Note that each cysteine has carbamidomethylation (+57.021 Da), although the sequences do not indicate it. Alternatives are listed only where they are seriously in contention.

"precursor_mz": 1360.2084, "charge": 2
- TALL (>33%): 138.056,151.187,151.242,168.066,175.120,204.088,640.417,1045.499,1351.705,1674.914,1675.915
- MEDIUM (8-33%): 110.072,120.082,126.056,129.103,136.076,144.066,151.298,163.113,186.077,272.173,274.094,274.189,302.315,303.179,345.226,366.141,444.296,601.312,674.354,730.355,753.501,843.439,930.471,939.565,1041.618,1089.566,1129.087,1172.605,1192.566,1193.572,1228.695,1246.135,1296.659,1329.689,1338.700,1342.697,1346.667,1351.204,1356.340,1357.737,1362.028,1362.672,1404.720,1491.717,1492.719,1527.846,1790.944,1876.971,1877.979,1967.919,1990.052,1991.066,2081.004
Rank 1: KTFSHELSDFGLESTTGEIPVVAVR
Confidence: 0.99
Other possibilities: none
Elemental formula: C121H191N31O40
Share of listed intensity explained: 47%
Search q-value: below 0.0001
Measured neutral mass: 2718.402 Da
Ions assigned: 640.417 = y6, 175.120 = y1, 1045.499 = b9, 1675.915 = y16 M+1, 1674.914 = y16, 730.355 = b6, 345.226 = y3, 1228.695 = y12, 843.439 = b7, 1877.979 = y18 M+1, 1527.846 = y15, 110.072 = H immonium, 753.501 = y7, 601.312 = b5, 1193.572 = b10 M+1, 1192.566 = b10, 1492.719 = b13 M+1, 1362.672 = b12, 1357.737 = y13, 930.471 = b8, 1991.066 = y19 M+1, 1491.717 = b13, 120.082 = F immonium, 1876.971 = y18, 1351.204 = p-H2O^2, 939.565 = y9, 274.189 = y2, 444.296 = y4, 1990.052 = y19

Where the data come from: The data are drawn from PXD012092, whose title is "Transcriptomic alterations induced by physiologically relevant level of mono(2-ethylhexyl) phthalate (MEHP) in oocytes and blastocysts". Taxonomy: Bos taurus. The sample: material: in vitro matured oocytes (pool of 200). The protease here was trypsin. Data were collected on Q Exactive.